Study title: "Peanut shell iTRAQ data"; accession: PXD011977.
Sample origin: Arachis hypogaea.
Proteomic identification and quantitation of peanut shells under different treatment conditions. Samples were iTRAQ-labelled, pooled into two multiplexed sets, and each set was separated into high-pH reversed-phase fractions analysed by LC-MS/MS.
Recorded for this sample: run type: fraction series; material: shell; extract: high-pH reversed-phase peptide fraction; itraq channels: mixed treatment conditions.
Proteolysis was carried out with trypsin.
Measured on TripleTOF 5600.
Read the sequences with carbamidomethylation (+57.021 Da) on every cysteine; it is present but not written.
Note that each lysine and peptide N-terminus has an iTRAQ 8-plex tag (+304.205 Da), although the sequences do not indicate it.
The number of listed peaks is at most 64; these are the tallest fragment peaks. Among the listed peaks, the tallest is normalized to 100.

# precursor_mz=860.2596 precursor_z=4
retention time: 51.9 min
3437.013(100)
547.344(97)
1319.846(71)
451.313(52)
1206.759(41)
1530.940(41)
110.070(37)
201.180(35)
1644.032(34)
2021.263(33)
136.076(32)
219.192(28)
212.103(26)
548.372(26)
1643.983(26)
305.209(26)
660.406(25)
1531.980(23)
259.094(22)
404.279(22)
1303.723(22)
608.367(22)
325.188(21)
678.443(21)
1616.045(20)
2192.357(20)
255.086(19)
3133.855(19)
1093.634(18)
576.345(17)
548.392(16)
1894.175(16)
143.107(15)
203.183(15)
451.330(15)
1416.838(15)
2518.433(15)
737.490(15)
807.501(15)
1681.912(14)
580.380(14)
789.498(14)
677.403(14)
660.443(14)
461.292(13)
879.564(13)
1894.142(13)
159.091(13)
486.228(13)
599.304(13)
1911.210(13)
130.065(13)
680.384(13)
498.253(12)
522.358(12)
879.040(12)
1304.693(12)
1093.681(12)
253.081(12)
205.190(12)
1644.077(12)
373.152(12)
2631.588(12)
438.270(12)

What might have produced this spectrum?
KLQDILPNIIHQLGPDNLENLK (confidence 99%)

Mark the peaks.
451.31  y1
678.44  y3
807.50  y4
1303.72  y9
1681.91  y12
1093.68  b4
547.34  b4²⁺
1206.76  b5
1319.85  b6
1530.94  b8
1644.03  b9
1894.18  b11
2192.36  b14
2518.43  b17
325.19  int LPN
438.27  int ILPN
110.07  Imm-H

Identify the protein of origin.
Nascent polypeptide-associated complex subunit beta (Ahy_A03g016874, A0A445E4V3), residues 92 to 113; it is shared, with other genes numbering 1.

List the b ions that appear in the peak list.
b4, b5, b6, b8, b9, b11, b14 and b17.

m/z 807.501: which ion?
m/z 807.501 represents y4, namely the last 4 residues (ENLK), charge 1+.